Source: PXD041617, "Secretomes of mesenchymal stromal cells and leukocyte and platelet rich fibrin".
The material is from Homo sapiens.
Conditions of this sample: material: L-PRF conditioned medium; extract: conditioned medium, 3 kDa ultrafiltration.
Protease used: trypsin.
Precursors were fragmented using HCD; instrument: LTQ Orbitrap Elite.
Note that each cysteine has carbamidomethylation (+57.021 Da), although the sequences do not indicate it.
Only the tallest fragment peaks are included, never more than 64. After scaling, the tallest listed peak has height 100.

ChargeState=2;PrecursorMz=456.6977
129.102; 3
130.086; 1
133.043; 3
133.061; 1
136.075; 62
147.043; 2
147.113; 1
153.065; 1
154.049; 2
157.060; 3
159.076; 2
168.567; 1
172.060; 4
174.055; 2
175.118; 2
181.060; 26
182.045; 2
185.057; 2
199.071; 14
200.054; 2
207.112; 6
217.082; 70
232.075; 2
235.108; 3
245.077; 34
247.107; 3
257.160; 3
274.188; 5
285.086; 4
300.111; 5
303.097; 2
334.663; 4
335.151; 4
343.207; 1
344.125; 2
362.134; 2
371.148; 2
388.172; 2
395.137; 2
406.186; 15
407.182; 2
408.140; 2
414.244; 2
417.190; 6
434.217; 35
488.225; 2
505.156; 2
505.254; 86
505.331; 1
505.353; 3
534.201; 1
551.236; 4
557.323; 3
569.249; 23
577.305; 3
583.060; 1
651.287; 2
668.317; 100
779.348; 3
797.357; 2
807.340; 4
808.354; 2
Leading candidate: DEYACRV, probability 0.99
Theoretical neutral mass: 911.3807 Da; Explained intensity: 73%; Cleavages seen: 5 of 6; Protein: Beta-2-microglobulin (B2M, P61769); Position in protein: 96-102; Observed mass: 911.381 Da; Specificity: one end was not made by the enzyme; Order taken from the database: R6-V7
Annotation:
668.317	y_5
505.254	y_4
217.082	a_2
136.075	imm. Y
434.217	y_3
245.077	b_2
417.190	y_3-NH3
207.112	YA-CO internal
274.188	y_2
334.663	y_5++
551.236	YACR internal
779.348	y_6-H2O
257.160	y_2-NH3
133.043	imm. C(cam)
235.108	YA internal
232.075	AC internal
408.140	b_3
651.287	y_5-NH3
488.225	y_4-NH3
395.137	YAC internal
797.357	y_6